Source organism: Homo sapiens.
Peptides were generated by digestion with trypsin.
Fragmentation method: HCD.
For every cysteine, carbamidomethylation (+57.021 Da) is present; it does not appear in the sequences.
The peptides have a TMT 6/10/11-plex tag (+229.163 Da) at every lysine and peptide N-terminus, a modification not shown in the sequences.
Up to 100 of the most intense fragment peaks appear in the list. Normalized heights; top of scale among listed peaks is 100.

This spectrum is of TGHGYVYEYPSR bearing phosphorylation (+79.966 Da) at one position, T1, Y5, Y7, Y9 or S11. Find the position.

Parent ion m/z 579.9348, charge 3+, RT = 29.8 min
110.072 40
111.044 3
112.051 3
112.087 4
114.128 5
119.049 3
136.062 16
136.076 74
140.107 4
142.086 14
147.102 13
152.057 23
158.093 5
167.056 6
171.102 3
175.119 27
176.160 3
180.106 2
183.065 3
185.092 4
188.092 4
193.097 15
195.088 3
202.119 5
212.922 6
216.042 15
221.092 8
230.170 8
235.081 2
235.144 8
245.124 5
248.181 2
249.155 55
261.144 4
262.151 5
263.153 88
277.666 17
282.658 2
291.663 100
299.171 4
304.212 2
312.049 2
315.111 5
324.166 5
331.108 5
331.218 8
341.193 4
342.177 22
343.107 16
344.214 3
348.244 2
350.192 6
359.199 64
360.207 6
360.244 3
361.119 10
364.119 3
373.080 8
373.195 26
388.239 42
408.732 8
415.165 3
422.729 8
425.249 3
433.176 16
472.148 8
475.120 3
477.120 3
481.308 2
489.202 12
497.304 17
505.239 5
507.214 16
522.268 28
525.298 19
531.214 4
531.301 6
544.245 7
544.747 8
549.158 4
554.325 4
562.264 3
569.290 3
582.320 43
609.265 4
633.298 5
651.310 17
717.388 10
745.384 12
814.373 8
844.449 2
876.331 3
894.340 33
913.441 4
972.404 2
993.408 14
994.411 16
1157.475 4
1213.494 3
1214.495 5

TGHGYVY[Phospho]EYPSR, with Y7 as the site. What is seen for b5++ at 373.195, y6+ at 894.340 and y7+ at 993.408 fits Y7 and does not fit Y5. y4+ at 522.268, b7++ at 544.245 and y5+ at 651.310 can be matched with the modification on Y7, but not with it on Y9. The signal assigned to y4+ at 522.268, b7++ at 544.245 and y5+ at 651.310 is compatible with Y7 and not with S11.

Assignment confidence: 99%
Peaks accounted for: 175.119 is y1+, 262.151 is y2+, 180.106 is y3++, 522.268 is y4+, 651.310 is y5+, 894.340 is y6+, 993.408 is y7+, 1213.494 is y9+, 331.218 is b1+, 388.239 is b2+, 525.298 is b3+, 263.153 is b3++, 582.320 is b4+, 291.663 is b4++, 745.384 is b5+, 373.195 is b5++, 844.449 is b6+, 422.729 is b6++, 544.245 is b7++, 158.093 is y1-NH3+, 245.124 is y2-NH3+, 341.193 is y3-H2O+, 342.177 is y3-NH3+, 171.102 is y3-H2O++, 505.239 is y4-NH3+, 633.298 is y5-H2O+, 876.331 is y6-H2O+, 282.658 is b4-H2O++, 360.244 is a2+, 497.304 is a3+, 554.325 is a4+, 717.388 is a5+, 185.092 is internal-PS, 193.097 is internal-GY-CO, 195.088 is internal-GH, 221.092 is internal-GY, 315.111 is internal-VY[Phospho]-CO, 343.107 is internal-VY[Phospho], 373.080 is internal-Y[Phospho]E, 472.148 is internal-VY[Phospho]E, 110.072 is imm H, 112.087 is imm R-NH3, 136.076 is imm Y, 216.042 is imm Y(ph), 230.170 is intact tag, 544.747 is b7++ isotope, 994.411 is y7+ isotope